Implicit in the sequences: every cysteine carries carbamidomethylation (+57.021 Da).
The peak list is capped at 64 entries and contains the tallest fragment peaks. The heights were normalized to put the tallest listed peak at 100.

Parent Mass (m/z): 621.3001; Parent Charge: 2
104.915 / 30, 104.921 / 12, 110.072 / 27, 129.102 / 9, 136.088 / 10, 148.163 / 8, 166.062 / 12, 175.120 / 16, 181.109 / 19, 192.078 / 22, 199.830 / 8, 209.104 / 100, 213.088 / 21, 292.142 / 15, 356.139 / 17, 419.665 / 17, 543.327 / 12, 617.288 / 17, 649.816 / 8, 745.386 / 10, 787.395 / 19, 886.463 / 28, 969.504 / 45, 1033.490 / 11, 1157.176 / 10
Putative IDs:
#1 AHM(+15.99)VEDTAPVR, probability 0.99
Modifications: oxidation on M3 | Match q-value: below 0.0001 | From protein: PF04214 family protein (L490_4296, A0ABR4RI35) | Species: Bordetella bronchiseptica | Neutral mass: 1240.586 Da
Fragment annotation:
209.104 → b2
969.504 → y9-CH4SO
886.463 → y8
110.072 → H immonium
787.395 → y7
181.109 → a2
356.139 → b3
175.120 → y1
292.142 → b3-CH4SO
543.327 → y5
1033.490 → y9

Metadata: Sample organism: Bordetella bronchiseptica. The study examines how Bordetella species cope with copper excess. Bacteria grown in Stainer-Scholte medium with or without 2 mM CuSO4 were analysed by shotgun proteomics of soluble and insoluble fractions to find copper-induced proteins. Conditions of this sample: material: cells; medium: Stainer-Scholte medium. Protein cleavage by trypsin. These spectra were measured on Q Exactive.